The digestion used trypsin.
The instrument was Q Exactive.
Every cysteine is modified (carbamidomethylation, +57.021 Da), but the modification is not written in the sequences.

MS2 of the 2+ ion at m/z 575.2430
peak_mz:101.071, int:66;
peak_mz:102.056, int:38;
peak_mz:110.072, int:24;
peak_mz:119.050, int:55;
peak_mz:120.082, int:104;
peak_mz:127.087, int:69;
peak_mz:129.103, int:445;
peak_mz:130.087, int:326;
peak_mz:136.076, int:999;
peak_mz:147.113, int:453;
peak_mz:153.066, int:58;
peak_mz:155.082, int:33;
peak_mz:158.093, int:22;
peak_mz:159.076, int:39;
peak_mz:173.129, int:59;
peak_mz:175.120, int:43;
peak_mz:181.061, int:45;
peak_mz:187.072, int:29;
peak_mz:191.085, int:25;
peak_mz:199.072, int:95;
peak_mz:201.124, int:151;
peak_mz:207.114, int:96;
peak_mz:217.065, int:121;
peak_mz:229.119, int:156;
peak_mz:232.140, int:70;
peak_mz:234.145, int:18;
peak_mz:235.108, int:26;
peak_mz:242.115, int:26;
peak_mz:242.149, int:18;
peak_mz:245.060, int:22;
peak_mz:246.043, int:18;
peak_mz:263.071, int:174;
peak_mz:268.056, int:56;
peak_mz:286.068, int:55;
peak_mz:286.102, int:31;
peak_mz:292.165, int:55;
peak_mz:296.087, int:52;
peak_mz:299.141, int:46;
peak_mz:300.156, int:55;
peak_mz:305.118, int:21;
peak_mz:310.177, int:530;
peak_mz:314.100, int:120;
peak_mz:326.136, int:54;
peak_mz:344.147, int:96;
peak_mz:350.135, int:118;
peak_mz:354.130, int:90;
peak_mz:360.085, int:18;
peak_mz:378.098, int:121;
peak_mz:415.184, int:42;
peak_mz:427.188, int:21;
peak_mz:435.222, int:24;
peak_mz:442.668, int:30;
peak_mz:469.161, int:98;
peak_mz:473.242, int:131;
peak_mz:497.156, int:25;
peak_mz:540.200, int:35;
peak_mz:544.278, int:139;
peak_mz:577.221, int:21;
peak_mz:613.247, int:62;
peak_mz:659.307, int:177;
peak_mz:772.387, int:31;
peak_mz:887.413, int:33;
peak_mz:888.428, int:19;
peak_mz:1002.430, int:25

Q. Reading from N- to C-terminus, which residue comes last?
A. The residue is lysine (K).

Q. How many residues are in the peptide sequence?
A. 9 residues.

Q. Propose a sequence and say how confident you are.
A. M[+15.9949]DDLDAYYK, near certain, 99%

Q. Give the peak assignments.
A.
- 136.08: immonium Y
- 310.18: y2
- 147.11: y1
- 129.10: y1-H2O
- 130.09: y1-NH3
- 659.31: y5
- 263.07: b2
- 229.12: internal DL
- 201.12: internal DL-CO
- 544.28: y4
- 473.24: y3
- 378.10: b3
- 314.10: b3-CH4SO
- 350.14: internal DAY
- 344.15: internal DDL
- 207.11: internal AY-CO
- 199.07: b2-CH4SO
- 613.25: b6-CH4SO
- 292.17: y2-H2O
- 300.16: internal LDA
- 415.18: internal DLDA
- 159.08: internal DA-CO
- 887.41: y7
- 772.39: y6
- 187.07: internal DA
- 235.11: internal AY
- 245.06: b2-H2O
- 360.09: b3-H2O

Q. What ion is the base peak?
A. At m/z 136.076: immonium Y, corresponding to the immonium ion of tyrosine.

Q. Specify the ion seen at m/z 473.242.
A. Assignment for m/z 473.242: y3, i.e. the last 3 residues (YYK), charge 1+.